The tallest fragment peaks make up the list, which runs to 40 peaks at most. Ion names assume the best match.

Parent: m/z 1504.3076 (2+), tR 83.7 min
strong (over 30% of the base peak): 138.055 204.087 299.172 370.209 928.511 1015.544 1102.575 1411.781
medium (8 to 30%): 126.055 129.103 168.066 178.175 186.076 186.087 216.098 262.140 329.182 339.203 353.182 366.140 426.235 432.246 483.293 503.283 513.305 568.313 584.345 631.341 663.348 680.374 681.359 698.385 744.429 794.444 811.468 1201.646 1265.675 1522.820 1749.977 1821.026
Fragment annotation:
129.103 y(1)-H2O
186.087 b(2)
216.098 int TN
262.140 y(2)
299.172 b(3)
329.182 int ITN
339.203 int PLQ
353.182 b(4)-NH3
370.209 b(4)
426.235 int PSLQ
432.246 y(4)
483.293 b(5)
503.283 y(5)
568.313 int PSLQAA
584.345 b(6)
631.341 y(6)
680.374 b(7)-H2O
681.359 b(7)-NH3
698.385 b(7)
744.429 y(7)
794.444 b(8)-NH3
811.468 b(8)
928.511 y(9)
1015.544 y(10)
1102.575 y(11)
1201.646 y(12)
1411.781 y(14)
1522.820 y(15)-NH3
1749.977 y(17)
1821.026 y(18)
Best hit: NAIAITNISSSDAPLQPLVSSPSLQAAVDK (near certain)
PTMs: none; Formula: C130H219N35O46; Theoretical neutral mass: 3006.5873 Da; Explained intensity: 78%; Protein: Stromal membrane-associated protein 1 (SMAP1, Q8IYB5); Protein positions: 132-161; Taxon: Homo sapiens; Measured neutral mass: 3006.601 Da; Residues the ladder does not order: N1-A2, S9-D12, P14-Q16, P17-L18, P22-S23, A27-V28, D29-K30

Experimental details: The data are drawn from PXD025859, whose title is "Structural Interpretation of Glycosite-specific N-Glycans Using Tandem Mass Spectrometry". Sample conditions: organism: Mus musculus; material: brain; treatment: untreated; extract: MAX glycopeptide enrichment. Protease for the digest: trypsin. Acquisition details: instrument Orbitrap Fusion Lumos, fragmentation HCD.